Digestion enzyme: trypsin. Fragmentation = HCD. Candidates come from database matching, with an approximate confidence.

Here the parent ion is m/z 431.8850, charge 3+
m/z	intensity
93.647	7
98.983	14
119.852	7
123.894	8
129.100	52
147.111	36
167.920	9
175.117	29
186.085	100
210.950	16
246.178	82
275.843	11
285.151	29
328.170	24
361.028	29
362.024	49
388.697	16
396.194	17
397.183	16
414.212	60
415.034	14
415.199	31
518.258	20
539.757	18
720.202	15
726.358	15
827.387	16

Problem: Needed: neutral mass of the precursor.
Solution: It is 1292.633 Da, since (m/z − 1.00728) × 3 gives that value.

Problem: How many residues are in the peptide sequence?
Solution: 11 amino acid residues.

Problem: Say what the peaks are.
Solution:
| m/z | ion |
|---|---|
| 175.117 | y1 |
| 518.258 | y4 |
| 328.170 | y5++ |
| 726.358 | y6 |
| 414.212 | y7++ |
| 539.757 | y9++ |
| 388.697 | b7++ |

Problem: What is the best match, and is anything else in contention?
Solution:
- SKNHTAHNQTR 0.99

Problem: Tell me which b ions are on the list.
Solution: b7.

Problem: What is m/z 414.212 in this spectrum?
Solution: The ion at m/z 414.212 is y7++, corresponding to the last 7 residues (TAHNQTR), charge 2+.